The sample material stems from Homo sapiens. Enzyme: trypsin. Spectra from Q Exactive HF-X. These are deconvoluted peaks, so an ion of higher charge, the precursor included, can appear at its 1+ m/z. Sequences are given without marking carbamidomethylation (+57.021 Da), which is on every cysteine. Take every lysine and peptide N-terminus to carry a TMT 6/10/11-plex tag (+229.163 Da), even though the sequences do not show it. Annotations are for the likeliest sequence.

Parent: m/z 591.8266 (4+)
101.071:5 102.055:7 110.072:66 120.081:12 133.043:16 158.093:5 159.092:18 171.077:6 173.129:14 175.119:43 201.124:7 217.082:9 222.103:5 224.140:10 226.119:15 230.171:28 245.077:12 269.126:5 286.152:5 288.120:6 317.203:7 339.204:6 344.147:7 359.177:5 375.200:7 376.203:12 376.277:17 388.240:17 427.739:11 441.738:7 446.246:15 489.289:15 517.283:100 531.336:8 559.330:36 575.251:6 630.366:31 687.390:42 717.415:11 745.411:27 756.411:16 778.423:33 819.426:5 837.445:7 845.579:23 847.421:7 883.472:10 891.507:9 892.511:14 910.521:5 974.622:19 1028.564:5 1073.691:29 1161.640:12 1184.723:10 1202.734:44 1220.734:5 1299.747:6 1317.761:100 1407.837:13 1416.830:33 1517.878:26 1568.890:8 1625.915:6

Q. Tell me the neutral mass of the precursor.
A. By the relation M = (m/z − 1.00728) × 4, M is 2363.277 Da.

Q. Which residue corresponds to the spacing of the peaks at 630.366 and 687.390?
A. Measured gap 57.024 versus residue mass 57.021: a match to glycine (G).

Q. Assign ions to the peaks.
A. 175.12 y1 +R | 845.58 y5 | 974.62 y6 +E | 1073.69 y7 +V | 1202.73 y8 +E | 1317.76 y9 +D | 1416.83 y10 +V | 1517.88 y11 +T | 317.20 b1 +S | 388.24 b2 +A | 517.28 b3 +E | 630.37 b4 +L | 687.39 b5 +G | 847.42 b6 +C | 158.09 y1-NH3 | 1184.72 y8-H2O | 1299.75 y9-H2O | 489.29 a3 | 819.43 a6 | 173.13 internal-TV-CO | 201.12 internal-TV | 217.08 internal-ES | 245.08 internal-DE | 344.15 internal-VDE | 102.06 E immonium | 133.04 C(cam) immonium | 230.17 cleaved tag

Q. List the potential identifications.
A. SAELGCTVDEVESLIKR - 0.99

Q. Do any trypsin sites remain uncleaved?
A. 1 altogether: after K16.

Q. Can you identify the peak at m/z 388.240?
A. The peak at m/z 388.240 is the ion b2, which here means the first 2 residues (SA), charge 1+.

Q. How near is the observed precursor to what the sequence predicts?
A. By calculation the m/z is 591.8266, which means an error of 0.0 ppm.

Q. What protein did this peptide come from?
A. Spectrin beta chain, non-erythrocytic 2 (SPTBN2, O15020), residues 2038 to 2054.